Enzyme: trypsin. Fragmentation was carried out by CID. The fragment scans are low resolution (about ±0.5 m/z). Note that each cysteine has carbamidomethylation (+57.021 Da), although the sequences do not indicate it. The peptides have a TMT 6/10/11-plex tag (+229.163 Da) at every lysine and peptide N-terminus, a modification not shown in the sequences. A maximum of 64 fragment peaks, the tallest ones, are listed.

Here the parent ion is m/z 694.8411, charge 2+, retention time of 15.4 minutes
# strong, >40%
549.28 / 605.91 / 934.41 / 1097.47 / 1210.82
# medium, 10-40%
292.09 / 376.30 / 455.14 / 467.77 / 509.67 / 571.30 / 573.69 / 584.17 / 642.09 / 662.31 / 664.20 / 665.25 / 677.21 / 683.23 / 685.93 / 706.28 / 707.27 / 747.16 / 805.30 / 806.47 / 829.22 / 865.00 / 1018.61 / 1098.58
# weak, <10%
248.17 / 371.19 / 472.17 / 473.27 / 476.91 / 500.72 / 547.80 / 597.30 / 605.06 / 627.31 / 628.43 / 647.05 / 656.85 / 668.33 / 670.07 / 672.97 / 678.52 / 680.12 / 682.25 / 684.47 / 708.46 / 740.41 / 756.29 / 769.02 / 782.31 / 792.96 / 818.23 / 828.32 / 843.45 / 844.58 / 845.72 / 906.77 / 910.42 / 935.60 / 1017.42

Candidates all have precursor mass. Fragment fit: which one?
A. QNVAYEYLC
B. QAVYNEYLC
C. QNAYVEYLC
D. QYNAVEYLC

A, i.e. QNVAYEYLC. For the b and y ions, the match counts are 12 for A, 7 for B, 10 for C and 9 for D.

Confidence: very strong, 99%
Assigned peaks: 292.09 [y2] | 584.17 [y4] | 747.16 [y5] | 818.23 [y6] | 472.17 [b2] | 571.30 [b3] | 805.30 [b5] | 934.41 [b6] | 1097.47 [b7] | 455.14 [y3 or b2-NH3] | 685.93 [prec-H2O++] | 806.47 [b5 isotope] | 935.60 [b6 isotope] | 1098.58 [b7 isotope]